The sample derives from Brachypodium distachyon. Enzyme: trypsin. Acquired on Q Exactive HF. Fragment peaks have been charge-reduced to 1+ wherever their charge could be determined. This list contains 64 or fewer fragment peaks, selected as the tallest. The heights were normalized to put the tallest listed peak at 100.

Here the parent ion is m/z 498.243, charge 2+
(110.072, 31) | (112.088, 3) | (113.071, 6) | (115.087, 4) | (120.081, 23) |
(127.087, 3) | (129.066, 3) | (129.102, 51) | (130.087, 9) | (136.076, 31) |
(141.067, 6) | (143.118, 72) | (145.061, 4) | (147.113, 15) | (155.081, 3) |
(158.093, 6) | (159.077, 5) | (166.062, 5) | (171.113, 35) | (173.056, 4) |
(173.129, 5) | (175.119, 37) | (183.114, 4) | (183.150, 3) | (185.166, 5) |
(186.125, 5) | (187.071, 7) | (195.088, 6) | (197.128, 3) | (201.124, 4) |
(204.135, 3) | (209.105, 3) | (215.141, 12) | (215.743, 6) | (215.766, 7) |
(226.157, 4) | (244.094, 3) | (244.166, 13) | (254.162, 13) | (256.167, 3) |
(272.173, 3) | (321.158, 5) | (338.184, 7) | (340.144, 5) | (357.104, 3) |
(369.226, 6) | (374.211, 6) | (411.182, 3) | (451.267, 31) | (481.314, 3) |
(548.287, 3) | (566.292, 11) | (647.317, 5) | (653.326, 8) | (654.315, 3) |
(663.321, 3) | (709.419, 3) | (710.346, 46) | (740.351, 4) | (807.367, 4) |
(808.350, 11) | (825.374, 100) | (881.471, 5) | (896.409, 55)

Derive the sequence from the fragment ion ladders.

The precursor m/z of 498.243 at charge 2+ translates to a neutral mass of 994.471 Da.

y ions: C-terminus first, starting mass water plus a proton (19.018):
y1 175.119: +156.101 = R
y2 338.184: +163.065 = Y
y3 451.267: +113.083 = L/I
y4 566.292: +115.025 = D
y5 653.326: +87.034 = S
y6 710.346: +57.020 = G
y7 825.374: +115.028 = possibly D
y8 896.409: +71.035 = A
Taking the last y ion from MH+ leaves 99.07 = V

From these steps alone: VA(115.028 Da)GSDLYR. L is written for L/I.

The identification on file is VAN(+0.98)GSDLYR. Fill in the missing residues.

115.028: N(+0.98), 115.027 by calculation
Total: 994.472 Da calculated, 994.471 Da from the precursor.

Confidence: near certain
Fragment assignments: R-NH3 immonium at 112.09, Y immonium at 136.08, a2 at 143.12, internal GS at 145.06, y1-NH3 at 158.09, internal AN(+0.98)-CO at 159.08, b2 at 171.11, internal N(+0.98)G at 173.06, y1 at 175.12, internal AN(+0.98) at 187.07, internal AN(+0.98)G at 244.09, y2-NH3 at 321.16, y2 at 338.18, y3 at 451.27, y4-H2O at 548.29, y4 at 566.29, y5 at 653.33, y6 at 710.35, y7-H2O at 807.37, y7-NH3 at 808.35, y7 at 825.37, y8 at 896.41